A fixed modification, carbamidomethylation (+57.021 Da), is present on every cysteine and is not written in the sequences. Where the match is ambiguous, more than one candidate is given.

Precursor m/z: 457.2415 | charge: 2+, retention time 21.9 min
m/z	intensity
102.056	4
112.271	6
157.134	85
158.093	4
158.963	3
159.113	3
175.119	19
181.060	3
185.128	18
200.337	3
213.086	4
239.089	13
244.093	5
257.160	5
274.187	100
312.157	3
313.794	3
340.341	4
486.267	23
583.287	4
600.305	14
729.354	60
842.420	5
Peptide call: AIENPDVR [firm]
Modifications: none
Formula: C38H64N12O14
Share of listed intensity explained: 89%
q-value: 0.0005
From protein: Putative phosphate acyltransferase (plsC, S6A200)
Measured neutral mass: 912.468 Da
Marked peaks: 274.187 -> y2; 157.134 -> a2; 729.354 -> y6; 486.267 -> y4; 175.119 -> y1; 185.128 -> b2; 600.305 -> y5; 257.160 -> y2-NH3; 244.093 -> int EN; 583.287 -> y5-NH3; 158.093 -> y1-NH3; 102.056 -> Imm-E; 213.086 -> int PD; 312.157 -> int PDV

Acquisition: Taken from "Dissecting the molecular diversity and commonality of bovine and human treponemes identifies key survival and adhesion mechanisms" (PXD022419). Sample conditions: organism: Treponema pedis; material: cell pellet. Digested with trypsin. Instrument for these spectra: Q Exactive.